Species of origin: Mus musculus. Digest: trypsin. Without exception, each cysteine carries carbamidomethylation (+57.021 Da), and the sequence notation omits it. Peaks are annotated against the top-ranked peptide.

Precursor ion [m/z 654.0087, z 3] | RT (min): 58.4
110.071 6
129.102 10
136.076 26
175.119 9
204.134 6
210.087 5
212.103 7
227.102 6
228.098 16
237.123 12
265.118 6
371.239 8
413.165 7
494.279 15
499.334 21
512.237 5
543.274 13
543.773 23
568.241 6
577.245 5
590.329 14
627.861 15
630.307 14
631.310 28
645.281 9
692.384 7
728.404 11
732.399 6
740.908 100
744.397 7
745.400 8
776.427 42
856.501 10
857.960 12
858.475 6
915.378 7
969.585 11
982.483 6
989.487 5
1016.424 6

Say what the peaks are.
175.12 [y1] | 371.24 [y3] | 499.33 [y4] | 728.40 [y6] | 856.50 [y7] | 969.59 [y8] | 627.86 [y11 2+] | 692.38 [y12 2+] | 740.91 [y13 2+] | 776.43 [y14 2+] | 857.96 [y15 2+] | 732.40 [y13-NH3 2+] | 228.10 [b3-H2O] | 227.10 [int. PE] | 237.12 [int. TY-CO] | 265.12 [int. TY] | 413.17 [int. PEGE] | 512.24 [int. PEGEV] | 136.08 [immonium Y]

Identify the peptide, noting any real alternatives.
GSTYAPEGEVLKNDKPVR, 0.99